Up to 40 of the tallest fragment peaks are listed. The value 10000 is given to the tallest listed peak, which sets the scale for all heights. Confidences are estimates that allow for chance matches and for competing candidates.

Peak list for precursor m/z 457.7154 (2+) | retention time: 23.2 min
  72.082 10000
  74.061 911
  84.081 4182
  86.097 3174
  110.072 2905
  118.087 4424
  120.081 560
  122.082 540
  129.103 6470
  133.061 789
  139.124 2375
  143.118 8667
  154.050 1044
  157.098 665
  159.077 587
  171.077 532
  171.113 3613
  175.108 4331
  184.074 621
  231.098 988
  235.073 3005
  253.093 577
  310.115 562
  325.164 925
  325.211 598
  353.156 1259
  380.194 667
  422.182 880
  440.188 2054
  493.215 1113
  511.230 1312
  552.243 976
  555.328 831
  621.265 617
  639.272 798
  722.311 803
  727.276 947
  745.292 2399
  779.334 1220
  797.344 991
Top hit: IEHDGSTGV
Probability: 99%
Mods: none | Chemical formula: C37H59N11O16 | Calculated monoisotopic mass: 913.4141 Da | Mass error: +2.3 ppm | Share of listed intensity explained: 41% | Bond coverage: 5 of 8 | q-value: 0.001 | From protein: Zinc finger Y-chromosomal protein (ZFY, P08048) | Protein positions: 218-226 | Protein's organism: Homo sapiens | Order taken from the database: I1-H3, D4-G5
Peak identities:
  72.082 10000 immonium V
  74.061 911 immonium T
  84.081 4182 none
  86.097 3174 immonium L/I
  110.072 2905 immonium H
  118.087 4424 y1+
  120.081 560 none
  122.082 540 none
  129.103 6470 none
  133.061 789 none
  139.124 2375 none
  143.118 8667 none
  154.050 1044 none
  157.098 665 y2-H2O+
  159.077 587 none
  171.077 532 none
  171.113 3613 none
  175.108 4331 y2+
  184.074 621 none
  231.098 988 none
  235.073 3005 none
  253.093 577 none
  310.115 562 internal HDG
  325.164 925 none
  325.211 598 none
  353.156 1259 none
  380.194 667 b3+
  422.182 880 none
  440.188 2054 none
  493.215 1113 none
  511.230 1312 none
  552.243 976 b5+
  555.328 831 none
  621.265 617 b6-H2O+
  639.272 798 b6+
  722.311 803 b7-H2O+
  727.276 947 none
  745.292 2399 none
  779.334 1220 b8-H2O+
  797.344 991 b8+

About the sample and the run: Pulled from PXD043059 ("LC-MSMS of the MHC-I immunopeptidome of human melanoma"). The biological source of the sample is Homo sapiens. Sample details: extract: MHC class I immunoprecipitated peptides. The analysis was done without digesting the sample with a protease. Instrument used: orbitrap.